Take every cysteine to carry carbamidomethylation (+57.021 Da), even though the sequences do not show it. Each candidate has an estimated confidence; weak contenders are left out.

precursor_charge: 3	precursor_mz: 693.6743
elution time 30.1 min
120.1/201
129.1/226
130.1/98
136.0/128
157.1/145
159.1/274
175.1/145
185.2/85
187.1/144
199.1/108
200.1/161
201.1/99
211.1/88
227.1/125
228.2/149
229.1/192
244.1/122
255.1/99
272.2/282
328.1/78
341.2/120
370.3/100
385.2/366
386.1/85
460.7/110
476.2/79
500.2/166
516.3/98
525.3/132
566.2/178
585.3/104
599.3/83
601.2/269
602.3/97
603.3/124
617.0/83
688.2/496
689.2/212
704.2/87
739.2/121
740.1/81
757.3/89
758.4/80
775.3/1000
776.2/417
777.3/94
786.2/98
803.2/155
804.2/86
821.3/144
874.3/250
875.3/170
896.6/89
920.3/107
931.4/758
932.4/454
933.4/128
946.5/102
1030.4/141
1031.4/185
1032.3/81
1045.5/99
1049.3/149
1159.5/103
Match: WSMESTVVEVGVSSTDLPR
Estimated probability: 99%
Modified residues: none | Theoretical neutral mass: 2077.9990 Da | Precursor mass error: +1.0 ppm | Intensity explained: 65% | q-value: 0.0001 | Stretches of unproven order: W1-V7
Fragment ions:
175.1,y1
272.2,y2
385.2,y3
500.2,y4
601.2,y5
688.2,y6
775.3,y7
874.3,y8
931.4,y9
1030.4,y10
1159.5,y11
821.3,b7
920.3,b8
1049.3,b9
525.3,b9 2+
603.3,b11 2+
157.1,y1-H2O
255.1,y2-NH3
757.3,y7-H2O
704.2,b6-H2O
803.2,b7-H2O
1031.4,b9-H2O
159.1,W immonium
386.1,y3 13C
602.3,y5 13C
689.2,y6 13C
776.2,y7 13C
804.2,b7-H2O 13C
875.3,y8 13C
932.4,y9 13C
1032.3,b9-H2O 13C

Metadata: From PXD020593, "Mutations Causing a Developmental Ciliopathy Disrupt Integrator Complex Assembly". Species in the dataset: Drosophila melanogaster and Homo sapiens. The peptides come from proteins digested with trypsin. MS/MS acquired on Orbitrap Fusion. Fragment m/z values are accurate only to about 0.5.